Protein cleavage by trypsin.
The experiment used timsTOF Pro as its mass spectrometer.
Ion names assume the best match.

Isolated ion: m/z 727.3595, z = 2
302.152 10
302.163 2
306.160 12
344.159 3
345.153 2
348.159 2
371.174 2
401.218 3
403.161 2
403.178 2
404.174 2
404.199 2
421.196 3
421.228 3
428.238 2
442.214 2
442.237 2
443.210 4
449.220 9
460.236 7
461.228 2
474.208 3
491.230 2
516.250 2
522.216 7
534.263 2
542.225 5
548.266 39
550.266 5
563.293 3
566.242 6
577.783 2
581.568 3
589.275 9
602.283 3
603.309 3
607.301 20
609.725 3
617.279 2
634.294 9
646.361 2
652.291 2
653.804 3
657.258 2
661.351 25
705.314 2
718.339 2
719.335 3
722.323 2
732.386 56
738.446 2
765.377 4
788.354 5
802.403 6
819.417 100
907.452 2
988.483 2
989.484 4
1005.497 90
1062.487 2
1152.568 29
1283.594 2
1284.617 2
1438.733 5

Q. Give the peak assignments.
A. 461.228 -> y4, 548.266 -> y5 +S, 661.351 -> y6 +I, 732.386 -> y7 +A, 819.417 -> y8 +S, 1005.497 -> y9 +W, 1152.568 -> y10 +F, 1283.594 -> y11 +M, 302.152 -> b3 +GLM, 449.220 -> b4 +F, 722.323 -> b6 +WS, 802.403 -> y8-NH3, 988.483 -> y9-NH3, 421.228 -> a4, 345.153 -> int(WSA)

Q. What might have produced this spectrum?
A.
1) GLMFWSAISNEAK 0.99

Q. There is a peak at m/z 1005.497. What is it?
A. The peak at m/z 1005.497 is the ion y9, which here means the last 9 residues (WSAISNEAK), charge 1+.

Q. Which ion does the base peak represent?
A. m/z 819.417 is due to y8, that is, the last 8 residues (SAISNEAK), charge 1+.

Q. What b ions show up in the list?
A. b3, b4 and b6.

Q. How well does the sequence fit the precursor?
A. The deviation from the calculated m/z of 727.3608 is -1.8 ppm.